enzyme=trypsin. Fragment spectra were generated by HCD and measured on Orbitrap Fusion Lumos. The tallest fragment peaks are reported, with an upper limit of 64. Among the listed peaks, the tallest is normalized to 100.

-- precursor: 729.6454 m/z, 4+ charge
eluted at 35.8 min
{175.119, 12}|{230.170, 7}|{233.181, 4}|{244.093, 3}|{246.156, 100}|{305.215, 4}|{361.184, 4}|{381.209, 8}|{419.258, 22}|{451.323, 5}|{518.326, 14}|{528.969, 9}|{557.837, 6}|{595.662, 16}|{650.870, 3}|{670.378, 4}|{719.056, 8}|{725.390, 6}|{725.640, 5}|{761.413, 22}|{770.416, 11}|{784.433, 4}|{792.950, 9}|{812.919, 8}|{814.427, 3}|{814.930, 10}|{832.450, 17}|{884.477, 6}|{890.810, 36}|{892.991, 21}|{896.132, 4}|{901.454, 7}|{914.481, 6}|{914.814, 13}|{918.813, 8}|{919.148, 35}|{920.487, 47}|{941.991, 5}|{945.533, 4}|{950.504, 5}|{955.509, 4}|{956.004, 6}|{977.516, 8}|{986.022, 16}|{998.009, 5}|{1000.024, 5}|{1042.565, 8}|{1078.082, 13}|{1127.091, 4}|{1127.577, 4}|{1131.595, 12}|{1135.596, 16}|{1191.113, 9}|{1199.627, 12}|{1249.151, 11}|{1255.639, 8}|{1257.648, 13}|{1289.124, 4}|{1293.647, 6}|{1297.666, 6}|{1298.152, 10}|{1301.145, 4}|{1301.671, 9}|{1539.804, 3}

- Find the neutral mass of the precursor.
  From (m/z − 1.00728) × 4 we get 2914.552 Da.

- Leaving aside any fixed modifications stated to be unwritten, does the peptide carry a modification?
  Yes. To report: a TMTpro tag on the N-terminus and a TMTpro tag on K18.

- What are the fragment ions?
  y1: 175.119
QD internal: 244.093
y2: 246.156
tag ion: 305.215
y3: 361.184
b1: 419.258
b2: 518.326
y11(3+): 528.969
y7(2+): 557.837
y13(3+): 595.662
y9(2+): 650.870
y17(3+): 719.056
parent-NH3(4+): 725.390
parent-NH3(4+)+i: 725.640
b4: 761.413
y11-NH3(2+): 784.433
y11(2+): 792.950
b5: 832.450
y13-NH3(2+): 884.477
b19(3+): 890.810
y13(2+): 892.991
b14(2+): 901.454
b20(3+): 914.481
b20(3+)+i: 914.814
y14-NH3(2+): 941.991
b6: 945.533
y14(2+): 950.504
y15-NH3(2+): 977.516
y15(2+): 986.022
y16(2+): 1042.565
y17(2+): 1078.082
y18-NH3(2+): 1127.091
b8: 1131.595
y18(2+): 1135.596
y19-NH3(2+): 1191.113
y19(2+): 1199.627
y20(2+): 1249.151

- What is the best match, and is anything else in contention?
  1. (+304.21)-NVQDAIADAEQRGEHALK(+304.21)DAR (99%)

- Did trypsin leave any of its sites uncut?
  Count: 2. Location: after R12 and K18.

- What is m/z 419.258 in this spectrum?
  m/z 419.258 = b1; the first residue (N), charge 1+.

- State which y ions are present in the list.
  y1, y2, y3, y7, y9, y11, y13, y14, y15, y16, y17, y18, y19 and y20.

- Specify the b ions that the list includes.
  b1, b2, b4, b5, b6, b8, b14, b19 and b20.